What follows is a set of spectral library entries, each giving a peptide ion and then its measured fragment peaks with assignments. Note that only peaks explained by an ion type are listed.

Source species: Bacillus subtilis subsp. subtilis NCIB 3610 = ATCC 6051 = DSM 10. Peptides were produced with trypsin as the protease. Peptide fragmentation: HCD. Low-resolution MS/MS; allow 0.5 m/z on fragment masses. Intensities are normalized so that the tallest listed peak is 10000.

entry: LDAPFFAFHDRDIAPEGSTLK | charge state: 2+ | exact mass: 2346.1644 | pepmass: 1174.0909
m/z (Th)|I|annotation
229.14|1432|b2
242.20|577|y2-H2O
243.17|1730|y2-NH3
260.23|1731|y2
300.21|2281|b3
361.26|1680|y3
430.22|607|y4-H2O
448.15|1794|y4
505.16|4424|y5
544.13|931|b5
691.29|724|b6
731.30|9774|y7
732.24|1756|y7 isotope
762.31|794|b7
793.45|615|y14++
802.36|3061|y8
902.45|932|y16++
909.40|624|b8
915.40|1767|y9
1024.79|5660|y18++
1030.59|1265|y10
1059.95|10000|y19++
1117.64|732|y20++
1161.34|1332|b10
1165.11|3047|precursor-H2O++
1186.63|2103|y11
1187.51|1334|y11 isotope
Reliability: 0.99

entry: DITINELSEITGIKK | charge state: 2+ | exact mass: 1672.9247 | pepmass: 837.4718
m/z (Th)|I|annotation
201.11|7767|a2
211.05|1085|b2-H2O
229.18|6549|b2
275.22|1974|y2
312.07|10000|b3-H2O
330.20|7205|b3
425.16|2954|b4-H2O
426.05|1165|b4-H2O isotope
445.19|2581|y4
539.17|967|b5-H2O
546.34|3884|y5
616.27|5241|y11++
658.31|996|a6
659.39|1841|y6
686.24|2054|b6
875.38|5137|y8
876.49|1223|y8 isotope
988.57|3901|y9
989.76|2092|y9 isotope
1117.82|3190|y10
1118.72|1195|y10 isotope
Reliability: 0.99